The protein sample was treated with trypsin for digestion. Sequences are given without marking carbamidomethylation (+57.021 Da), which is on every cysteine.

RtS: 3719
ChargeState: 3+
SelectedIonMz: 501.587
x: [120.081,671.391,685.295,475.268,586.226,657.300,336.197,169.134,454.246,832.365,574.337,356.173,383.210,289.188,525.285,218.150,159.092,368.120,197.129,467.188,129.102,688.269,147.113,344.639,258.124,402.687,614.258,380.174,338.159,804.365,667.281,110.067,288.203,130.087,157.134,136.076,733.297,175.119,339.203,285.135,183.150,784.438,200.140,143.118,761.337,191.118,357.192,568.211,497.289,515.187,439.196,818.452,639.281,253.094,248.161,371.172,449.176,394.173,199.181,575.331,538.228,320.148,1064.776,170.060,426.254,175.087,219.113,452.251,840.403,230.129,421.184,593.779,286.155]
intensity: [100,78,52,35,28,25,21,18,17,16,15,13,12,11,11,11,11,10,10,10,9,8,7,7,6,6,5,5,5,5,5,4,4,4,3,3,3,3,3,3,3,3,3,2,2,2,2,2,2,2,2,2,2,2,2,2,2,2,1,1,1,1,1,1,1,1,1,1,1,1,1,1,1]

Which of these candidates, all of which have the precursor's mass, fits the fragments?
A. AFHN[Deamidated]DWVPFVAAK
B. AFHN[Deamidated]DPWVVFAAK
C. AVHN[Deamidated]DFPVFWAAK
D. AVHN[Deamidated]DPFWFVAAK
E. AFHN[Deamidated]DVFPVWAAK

The answer is AFHN[Deamidated]DVFPVWAAK, option E. Matched fragment ions of the b and y series: 6 for A, 6 for B, 7 for C, 4 for D and 13 for E.

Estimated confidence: fairly confident, 95%
Explained peaks:
147.113,y1
218.150,y2
289.188,y3
475.268,y4
574.337,y5
671.391,y6
336.197,y6(2+)
818.452,y7
219.113,b2
356.173,b3
586.226,b5
685.295,b6
832.365,b7
129.102,y1-H2O
130.087,y1-NH3
200.140,y2-H2O
338.159,b3-H2O
568.211,b5-H2O
667.281,b6-H2O
191.118,a2
657.300,a6
804.365,a7
169.134,internal PV-CO
197.129,internal PV
230.129,internal WA-CO
253.094,internal HN[Deamidated]
258.124,internal WA
285.135,internal FH
286.155,internal VW
357.192,internal VWA
368.120,internal HN[Deamidated]D
383.210,internal PVW
454.246,internal PVWA
467.188,internal HN[Deamidated]DV
515.187,internal FHN[Deamidated]D
525.285,internal PVWAA
120.081,F immonium
159.092,W immonium